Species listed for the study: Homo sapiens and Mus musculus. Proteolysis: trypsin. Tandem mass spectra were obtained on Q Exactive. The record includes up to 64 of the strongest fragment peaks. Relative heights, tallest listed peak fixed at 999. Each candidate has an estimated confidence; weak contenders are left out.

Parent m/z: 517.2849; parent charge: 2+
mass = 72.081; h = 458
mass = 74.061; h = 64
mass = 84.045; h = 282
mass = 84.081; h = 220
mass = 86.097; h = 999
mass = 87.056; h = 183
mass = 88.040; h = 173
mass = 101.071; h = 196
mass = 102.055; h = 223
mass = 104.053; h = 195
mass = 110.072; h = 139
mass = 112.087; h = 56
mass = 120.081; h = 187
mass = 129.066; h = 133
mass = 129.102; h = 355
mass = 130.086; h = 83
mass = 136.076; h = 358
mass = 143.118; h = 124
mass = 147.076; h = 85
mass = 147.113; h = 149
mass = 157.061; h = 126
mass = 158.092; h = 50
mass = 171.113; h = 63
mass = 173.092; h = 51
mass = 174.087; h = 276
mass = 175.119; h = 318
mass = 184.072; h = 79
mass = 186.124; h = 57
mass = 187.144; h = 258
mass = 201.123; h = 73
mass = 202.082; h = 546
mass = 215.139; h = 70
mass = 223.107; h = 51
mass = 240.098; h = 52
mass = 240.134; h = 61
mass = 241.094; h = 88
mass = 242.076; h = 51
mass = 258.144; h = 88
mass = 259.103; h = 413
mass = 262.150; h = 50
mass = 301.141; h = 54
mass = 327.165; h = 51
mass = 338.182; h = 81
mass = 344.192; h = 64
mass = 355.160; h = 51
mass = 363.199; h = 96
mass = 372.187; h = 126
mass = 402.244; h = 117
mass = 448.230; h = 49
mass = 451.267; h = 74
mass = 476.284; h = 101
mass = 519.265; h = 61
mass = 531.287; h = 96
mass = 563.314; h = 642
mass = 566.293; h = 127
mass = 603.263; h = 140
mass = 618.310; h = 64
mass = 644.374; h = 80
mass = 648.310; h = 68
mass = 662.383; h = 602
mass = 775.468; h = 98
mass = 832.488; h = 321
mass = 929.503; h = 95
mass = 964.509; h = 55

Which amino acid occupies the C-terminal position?
That is arginine (R).

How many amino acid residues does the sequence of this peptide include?
Residues: 10.

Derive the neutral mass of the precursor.
(m/z − 1.00728) × 2 = 1032.555 Da.

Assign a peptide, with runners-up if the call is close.
NSGLVSITSR
Confidence: very strong

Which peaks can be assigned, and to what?
175.119 y_1; 262.150 y_2; 363.199 y_3; 476.284 y_4; 563.314 y_5; 662.383 y_6; 775.468 y_7; 832.488 y_8; 202.082 b_2; 259.103 b_3; 372.187 b_4; 158.092 y_1-NH3; 644.374 y_6-H2O; 184.072 b_2-H2O; 241.094 b_3-H2O; 242.076 b_3-NH3; 355.160 b_4-NH3; 87.056 a_1; 174.087 a_2; 344.192 a_4; 143.118 int GL-CO; 171.113 int GL; 187.144 int IT-CO; 201.123 int SI; 215.139 int IT; 240.134 int SGL-H2O; 258.144 int SGL; 72.081 immonium V; 74.061 immonium T; 86.097 immonium L/I; 112.087 immonium R-NH3

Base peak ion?
The ion immonium L/I gives the peak at m/z 86.097; it corresponds to the immonium ion of leucine or isoleucine.

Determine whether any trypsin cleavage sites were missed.
None present.

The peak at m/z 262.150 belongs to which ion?
m/z 262.150 represents y_2, namely the last 2 residues (SR), charge 1+.